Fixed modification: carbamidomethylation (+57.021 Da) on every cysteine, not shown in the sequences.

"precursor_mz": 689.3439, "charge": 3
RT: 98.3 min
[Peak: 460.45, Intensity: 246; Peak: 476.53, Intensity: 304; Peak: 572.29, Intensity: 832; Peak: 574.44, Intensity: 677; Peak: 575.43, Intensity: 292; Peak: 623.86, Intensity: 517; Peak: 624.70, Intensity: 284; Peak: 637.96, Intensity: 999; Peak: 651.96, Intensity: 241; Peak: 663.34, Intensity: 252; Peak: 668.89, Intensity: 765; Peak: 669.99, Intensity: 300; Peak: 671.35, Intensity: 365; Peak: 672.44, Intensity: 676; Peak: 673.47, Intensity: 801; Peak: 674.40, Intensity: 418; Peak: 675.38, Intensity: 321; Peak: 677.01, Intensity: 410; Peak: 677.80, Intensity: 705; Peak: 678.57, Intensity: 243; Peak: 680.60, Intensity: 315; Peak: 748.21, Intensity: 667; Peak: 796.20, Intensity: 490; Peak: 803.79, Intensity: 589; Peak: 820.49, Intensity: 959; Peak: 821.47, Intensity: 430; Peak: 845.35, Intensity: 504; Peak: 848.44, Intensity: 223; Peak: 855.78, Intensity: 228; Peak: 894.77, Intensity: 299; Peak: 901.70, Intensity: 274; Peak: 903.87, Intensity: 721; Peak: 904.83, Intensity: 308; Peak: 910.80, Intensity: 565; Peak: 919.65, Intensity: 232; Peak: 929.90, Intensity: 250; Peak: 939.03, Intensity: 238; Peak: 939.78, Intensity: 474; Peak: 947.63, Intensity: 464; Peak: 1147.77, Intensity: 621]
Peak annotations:
* 848.44 = y7
* 947.63 = y8 +V
* 1147.77 = y10 +VT
* 623.86 = y11^2+ +V
* 820.49 = b9
* 919.65 = b10 +V
* 460.45 = b10^2+
* 748.21 = b15^2+
* 855.78 = b17^2+ +TN
* 671.35 = b8-18
* 574.44 = y10^2+ or b7
* 821.47 = b9 iso1
Candidate: GAAMVGSDMVVTVEFTNPLK
Conf.: 0.90
Other candidates: none found
PTMs: none; Bonds covered: 6 of 19; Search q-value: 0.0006; Protein: Coagulation factor XIII A chain (F13a1, Q8BH61); Taxon: Mus musculus; Residues the ladder does not order: G1-M9, V11-T12, E14-F15, T16-N17, P18-K20

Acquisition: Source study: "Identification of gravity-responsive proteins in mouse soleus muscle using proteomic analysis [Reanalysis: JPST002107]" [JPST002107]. Sample organism: Mus musculus. Protein cleavage by trypsin. Instrument used: LTQ Orbitrap Elite. Fragmentation used: CID. Fragments were measured at unit resolution, so match them within 0.5 m/z.